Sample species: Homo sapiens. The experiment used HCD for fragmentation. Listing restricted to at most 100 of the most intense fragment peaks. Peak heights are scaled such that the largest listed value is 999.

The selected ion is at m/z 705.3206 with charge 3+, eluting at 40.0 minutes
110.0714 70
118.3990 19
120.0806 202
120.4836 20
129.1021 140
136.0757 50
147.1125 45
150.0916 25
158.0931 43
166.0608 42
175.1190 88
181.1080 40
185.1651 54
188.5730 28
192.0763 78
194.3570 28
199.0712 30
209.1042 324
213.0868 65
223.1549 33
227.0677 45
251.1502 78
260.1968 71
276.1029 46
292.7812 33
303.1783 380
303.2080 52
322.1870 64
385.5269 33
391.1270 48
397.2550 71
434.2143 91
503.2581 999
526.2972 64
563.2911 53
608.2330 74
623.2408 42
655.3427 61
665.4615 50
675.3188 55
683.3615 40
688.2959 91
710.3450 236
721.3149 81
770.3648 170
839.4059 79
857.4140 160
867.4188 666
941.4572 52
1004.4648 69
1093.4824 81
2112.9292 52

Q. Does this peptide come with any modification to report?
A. Yes. Present: oxidation on M9.

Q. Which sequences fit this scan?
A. AHLTGTEFM(ox)QDPDEEHLK - 99%

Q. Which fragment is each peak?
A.
y1	147.1125
y2	260.1968
y3	397.2550
y4	526.2972
y5	655.3427
y6	770.3648
y7	867.4188
y7++	434.2143
b2	209.1042
b3	322.1870
b7	710.3450
b8	857.4140
y1-H2O	129.1021
y9-NH3	1093.4824
b6-H2O	563.2911
b8-H2O	839.4059
a2	181.1080
internal-DP	213.0868
internal-HL-CO	223.1549
internal-HL	251.1502
internal-M(ox)Q	276.1029
internal-M(ox)QD	391.1270
internal-PDEEH	608.2330
internal-PDEEHL	721.3149
immonium H	110.0714
immonium F	120.0806

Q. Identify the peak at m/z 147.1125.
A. The peak at m/z 147.1125 is the ion y1, which here means the last residue (K), charge 1+.